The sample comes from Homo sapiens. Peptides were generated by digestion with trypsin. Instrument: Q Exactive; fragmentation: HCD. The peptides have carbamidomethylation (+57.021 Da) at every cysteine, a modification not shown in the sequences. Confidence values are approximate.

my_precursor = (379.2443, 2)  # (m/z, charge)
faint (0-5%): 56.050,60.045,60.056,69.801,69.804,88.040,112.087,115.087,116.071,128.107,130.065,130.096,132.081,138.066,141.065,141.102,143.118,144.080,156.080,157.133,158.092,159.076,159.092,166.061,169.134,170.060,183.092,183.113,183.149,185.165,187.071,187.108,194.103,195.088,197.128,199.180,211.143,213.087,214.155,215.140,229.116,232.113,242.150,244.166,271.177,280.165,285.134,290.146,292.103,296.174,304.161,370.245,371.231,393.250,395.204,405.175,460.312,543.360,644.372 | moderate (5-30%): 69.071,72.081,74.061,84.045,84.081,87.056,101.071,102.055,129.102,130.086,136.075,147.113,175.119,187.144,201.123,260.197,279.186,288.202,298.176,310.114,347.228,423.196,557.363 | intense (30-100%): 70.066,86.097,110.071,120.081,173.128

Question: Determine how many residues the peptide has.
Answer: Number of residues: 7.

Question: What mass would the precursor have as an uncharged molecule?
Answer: M = (m/z − 1.00728) × 2 = 756.474 Da.

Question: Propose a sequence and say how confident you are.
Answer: SIPLSIK 85%

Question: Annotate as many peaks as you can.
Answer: 86.097 -> immonium L/I | 70.066 -> immonium P | 173.128 -> a2 | 147.113 -> y1 | 129.102 -> y1-H2O | 84.081 -> immonium K-NH3 | 130.086 -> y1-NH3 | 557.363 -> y5 | 201.123 -> b2 | 298.176 -> b3 | 279.186 -> y5^2 | 347.228 -> y3 | 260.197 -> y2 | 183.149 -> int(IP-CO) | 280.165 -> b3-H2O | 60.045 -> a1 | 211.143 -> int(IP) | 460.312 -> y4 | 393.250 -> b4-H2O | 183.113 -> b2-H2O

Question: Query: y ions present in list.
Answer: y1, y2, y3, y4 and y5.